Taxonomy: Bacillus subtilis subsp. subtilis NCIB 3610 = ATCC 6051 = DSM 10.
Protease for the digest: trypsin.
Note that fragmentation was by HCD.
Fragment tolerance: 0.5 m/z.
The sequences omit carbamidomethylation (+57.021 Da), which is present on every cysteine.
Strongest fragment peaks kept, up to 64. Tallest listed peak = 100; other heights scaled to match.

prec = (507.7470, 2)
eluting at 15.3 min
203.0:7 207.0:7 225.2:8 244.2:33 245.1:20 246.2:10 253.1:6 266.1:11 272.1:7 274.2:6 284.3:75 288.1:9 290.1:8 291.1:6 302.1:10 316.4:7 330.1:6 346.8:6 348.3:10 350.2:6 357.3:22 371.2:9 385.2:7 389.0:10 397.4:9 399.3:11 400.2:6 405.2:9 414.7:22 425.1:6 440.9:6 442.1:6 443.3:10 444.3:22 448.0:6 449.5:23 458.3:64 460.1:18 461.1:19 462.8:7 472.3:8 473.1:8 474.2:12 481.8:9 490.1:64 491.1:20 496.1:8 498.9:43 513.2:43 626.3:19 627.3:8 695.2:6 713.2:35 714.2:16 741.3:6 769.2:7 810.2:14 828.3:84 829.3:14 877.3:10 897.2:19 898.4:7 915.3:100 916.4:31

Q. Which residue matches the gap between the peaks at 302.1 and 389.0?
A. The gap amounts to 86.9; the matching residue is serine (S) at residue mass 87.0.

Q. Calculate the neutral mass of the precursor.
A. The expression (m/z − 1.00728) × 2 evaluates to 1013.479 Da.

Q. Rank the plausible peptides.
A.
1) VSDSINDHK: 0.99

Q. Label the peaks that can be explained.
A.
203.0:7 [?] 207.0:7 [?] 225.2:8 [?] 244.2:33 [?] 245.1:20 [?] 246.2:10 [?] 253.1:6 [?] 266.1:11 [y(2)-H2O] 272.1:7 [?] 274.2:6 [a(3)] 284.3:75 [y(2)] 288.1:9 [?] 290.1:8 [?] 291.1:6 [?] 302.1:10 [b(3)] 316.4:7 [?] 330.1:6 [?] 346.8:6 [?] 348.3:10 [?] 350.2:6 [?] 357.3:22 [y(6)++] 371.2:9 [b(4)-H2O] 385.2:7 [?] 389.0:10 [b(4)] 397.4:9 [?] 399.3:11 [y(3)] 400.2:6 [?] 405.2:9 [?] 414.7:22 [y(7)++] 425.1:6 [?] 440.9:6 [?] 442.1:6 [?] 443.3:10 [?] 444.3:22 [?] 448.0:6 [?] 449.5:23 [?] 458.3:64 [y(8)++] 460.1:18 [?] 461.1:19 [?] 462.8:7 [?] 472.3:8 [?] 473.1:8 [?] 474.2:12 [a(5)] 481.8:9 [?] 490.1:64 [?] 491.1:20 [?] 496.1:8 [y(4)-NH3] 498.9:43 [precursor-H2O++] 513.2:43 [y(4)] 626.3:19 [y(5)] 627.3:8 [y(5) isotope] 695.2:6 [?] 713.2:35 [y(6)] 714.2:16 [y(6) isotope] 741.3:6 [?] 769.2:7 [?] 810.2:14 [?] 828.3:84 [y(7)] 829.3:14 [y(7) isotope] 877.3:10 [?] 897.2:19 [?] 898.4:7 [?] 915.3:100 [y(8)] 916.4:31 [y(8) isotope]

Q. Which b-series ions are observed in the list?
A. b3 and b4.

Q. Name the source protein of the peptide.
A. Polyketide synthase PksL (pksL, Q05470), residues 412 to 420.

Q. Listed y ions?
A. y2, y3, y4, y5, y6, y7 and y8.

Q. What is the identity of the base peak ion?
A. That peak, m/z 915.3, is y(8): the last 8 residues (SDSINDHK), charge 1+.